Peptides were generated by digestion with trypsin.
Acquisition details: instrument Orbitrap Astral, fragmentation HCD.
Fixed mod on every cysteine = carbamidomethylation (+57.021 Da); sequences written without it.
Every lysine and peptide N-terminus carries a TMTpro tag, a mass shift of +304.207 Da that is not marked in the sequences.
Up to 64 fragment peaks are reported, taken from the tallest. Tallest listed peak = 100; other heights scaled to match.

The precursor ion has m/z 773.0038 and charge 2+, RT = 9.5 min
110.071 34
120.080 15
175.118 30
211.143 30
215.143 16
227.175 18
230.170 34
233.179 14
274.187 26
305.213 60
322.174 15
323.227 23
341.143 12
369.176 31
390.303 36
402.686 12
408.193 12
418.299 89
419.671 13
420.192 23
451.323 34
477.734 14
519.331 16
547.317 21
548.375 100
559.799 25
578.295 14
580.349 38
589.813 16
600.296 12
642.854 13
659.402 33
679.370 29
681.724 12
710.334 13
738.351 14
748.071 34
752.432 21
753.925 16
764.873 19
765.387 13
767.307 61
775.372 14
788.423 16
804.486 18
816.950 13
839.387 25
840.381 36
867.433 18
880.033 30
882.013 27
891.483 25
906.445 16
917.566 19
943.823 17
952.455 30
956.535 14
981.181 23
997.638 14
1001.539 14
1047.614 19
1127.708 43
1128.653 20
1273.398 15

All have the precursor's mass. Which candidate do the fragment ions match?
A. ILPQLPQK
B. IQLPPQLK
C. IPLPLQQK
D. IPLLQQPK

D = IPLLQQPK.

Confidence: 0.95
Peak annotations:
tag ion	305.213
a1	390.303
b1	418.299
y1	451.323
y2	548.375
int. PLLQQ	580.349
y3-NH3	659.402
y4	804.486
y5	917.566
b6	997.638
y7	1127.708